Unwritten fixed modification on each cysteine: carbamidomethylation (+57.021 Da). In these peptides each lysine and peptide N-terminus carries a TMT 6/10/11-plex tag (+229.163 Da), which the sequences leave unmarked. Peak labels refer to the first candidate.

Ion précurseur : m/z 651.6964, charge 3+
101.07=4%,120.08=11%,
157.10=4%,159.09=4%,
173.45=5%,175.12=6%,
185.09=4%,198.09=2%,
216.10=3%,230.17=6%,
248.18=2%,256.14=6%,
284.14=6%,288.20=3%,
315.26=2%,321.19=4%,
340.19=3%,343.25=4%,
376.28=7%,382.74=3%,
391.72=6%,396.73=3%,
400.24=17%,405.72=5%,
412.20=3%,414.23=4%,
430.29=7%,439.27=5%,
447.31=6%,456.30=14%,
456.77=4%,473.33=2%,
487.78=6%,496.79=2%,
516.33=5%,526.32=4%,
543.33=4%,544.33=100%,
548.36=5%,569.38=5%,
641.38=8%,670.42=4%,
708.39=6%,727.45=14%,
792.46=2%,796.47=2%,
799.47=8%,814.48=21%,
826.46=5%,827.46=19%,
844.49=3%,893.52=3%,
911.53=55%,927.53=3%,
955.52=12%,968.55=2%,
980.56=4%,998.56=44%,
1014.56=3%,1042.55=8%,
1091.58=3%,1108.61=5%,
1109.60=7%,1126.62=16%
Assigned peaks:
| m/z | ion |
|---|---|
| 175.12 | y1 |
| 288.20 | y2 |
| 456.30 | y4 |
| 569.38 | y5 |
| 670.42 | y6 |
| 727.45 | y7 |
| 814.48 | y8 |
| 911.53 | y9 |
| 998.56 | y10 |
| 1126.62 | y11 |
| 343.25 | b1 |
| 430.29 | b2 |
| 544.33 | b3 |
| 641.38 | b4 |
| 827.46 | b5 |
| 955.52 | b6 |
| 1042.55 | b7 |
| 439.27 | y4-17 |
| 796.47 | y8-18 |
| 893.52 | y9-18 |
| 980.56 | y10-18 |
| 1108.61 | y11-18 |
| 1109.60 | y11-17 |
| 526.32 | b3-18 |
| 315.26 | a1 |
| 516.33 | a3 |
| 799.47 | a5 |
| 927.53 | a6 |
| 1014.56 | a7 |
| 157.10 | internal-SP-28 |
| 185.09 | internal-SP |
| 198.09 | internal-QS-18 |
| 216.10 | internal-QS |
| 256.14 | internal-PW-28 |
| 284.14 | internal-PW |
| 412.20 | internal-PWQ |
| 101.07 | Imm-Q |
| 159.09 | Imm-W |
| 230.17 | whole tag |
ID: ISNPWQSPSGTLPALR - 0.99
Molecular formula: C85[13C]4H142N23[15N]O25
Precursor error: -0.4 ppm
Cleavages seen: 14 of 15
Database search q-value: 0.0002
Species: Homo sapiens
Observed mass: 1952.067 Da
Residues whose order the peaks leave open: P13-A14

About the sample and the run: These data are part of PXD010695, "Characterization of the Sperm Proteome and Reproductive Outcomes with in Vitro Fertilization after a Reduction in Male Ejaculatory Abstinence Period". Taxonomy: Homo sapiens. Sample details: material: sperm from semen; clinical group: normal. The proteins had been digested by trypsin. The peptide ions were fragmented by HCD; the mass spectrometer was Orbitrap Fusion.